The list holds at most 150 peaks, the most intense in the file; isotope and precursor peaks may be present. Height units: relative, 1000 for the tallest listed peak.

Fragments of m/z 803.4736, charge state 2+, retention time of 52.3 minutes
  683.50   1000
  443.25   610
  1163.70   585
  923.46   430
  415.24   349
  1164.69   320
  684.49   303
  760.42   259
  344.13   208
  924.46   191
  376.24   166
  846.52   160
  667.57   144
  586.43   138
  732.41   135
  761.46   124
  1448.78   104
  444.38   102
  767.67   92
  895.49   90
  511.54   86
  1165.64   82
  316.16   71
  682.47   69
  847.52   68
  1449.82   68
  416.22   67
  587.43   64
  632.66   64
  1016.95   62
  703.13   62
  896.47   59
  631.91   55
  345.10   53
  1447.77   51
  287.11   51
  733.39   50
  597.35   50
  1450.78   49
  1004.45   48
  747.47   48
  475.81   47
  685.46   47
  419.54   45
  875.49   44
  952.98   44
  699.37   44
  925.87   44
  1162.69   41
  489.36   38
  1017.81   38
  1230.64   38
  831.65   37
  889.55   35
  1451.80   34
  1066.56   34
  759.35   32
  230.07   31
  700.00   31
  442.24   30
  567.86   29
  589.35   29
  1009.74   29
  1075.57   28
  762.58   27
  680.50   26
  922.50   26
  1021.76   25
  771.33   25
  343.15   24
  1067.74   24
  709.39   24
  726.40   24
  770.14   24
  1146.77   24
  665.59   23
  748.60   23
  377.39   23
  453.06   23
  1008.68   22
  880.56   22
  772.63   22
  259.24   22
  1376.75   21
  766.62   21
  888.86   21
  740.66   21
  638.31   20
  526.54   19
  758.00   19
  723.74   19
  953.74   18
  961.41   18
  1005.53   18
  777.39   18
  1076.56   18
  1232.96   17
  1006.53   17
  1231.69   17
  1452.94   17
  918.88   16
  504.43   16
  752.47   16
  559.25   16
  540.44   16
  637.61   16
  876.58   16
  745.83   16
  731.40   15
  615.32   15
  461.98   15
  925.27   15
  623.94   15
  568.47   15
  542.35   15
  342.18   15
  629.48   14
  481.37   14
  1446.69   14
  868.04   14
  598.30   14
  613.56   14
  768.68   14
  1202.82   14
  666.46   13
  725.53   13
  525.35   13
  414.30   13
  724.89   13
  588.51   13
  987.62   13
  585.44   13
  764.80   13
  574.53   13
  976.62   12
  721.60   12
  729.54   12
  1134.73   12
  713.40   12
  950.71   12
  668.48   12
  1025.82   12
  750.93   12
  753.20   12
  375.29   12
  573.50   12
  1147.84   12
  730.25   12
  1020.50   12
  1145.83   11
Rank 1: [TMT6plex]-GGVPGYYPPIK[TMT6plex] - 99%
Mods: a TMT 6/10/11-plex tag on the N-terminus and a TMT 6/10/11-plex tag on K11 | Molecular formula: C72[13C]8H122N14[15N]2O18 | Matched intensity: 63% | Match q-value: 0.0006 | Protein: Uncharacterized protein (PECAL_3P15780, A0A8J2SPX6) | Protein positions: 209-219 | Order not shown by the fragments: none
Peak identities: 259.24 is a1, 287.11 is b1, 316.16 is a2, 344.13 is b2, 376.24 is y1, 377.39 is y1 13C, 415.24 is a3, 443.25 is b3, 444.38 is b3 13C, 489.36 is y2, 586.43 is y3, 587.43 is y3 13C, 597.35 is b5, 598.30 is b5 13C, 631.91 is y9++, 683.50 is y4, 684.49 is y4 13C, 732.41 is a6, 760.42 is b6, 761.46 is b6 13C, 846.52 is y5, 847.52 is y5 13C, 895.49 is a7, 923.46 is b7, 924.46 is b7 13C, 1066.56 is y7, 1067.74 is y7 13C, 1163.70 is y8, 1164.69 is y8 13C, 1230.64 is b10, 1231.69 is b10 13C

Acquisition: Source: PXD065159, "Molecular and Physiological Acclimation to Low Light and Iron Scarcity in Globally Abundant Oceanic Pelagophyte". Species of origin: Pelagomonas calceolata. The proteins were cleaved with trypsin. Acquired on LTQ Orbitrap Velos with CID. Low-resolution MS/MS; allow 0.5 m/z on fragment masses.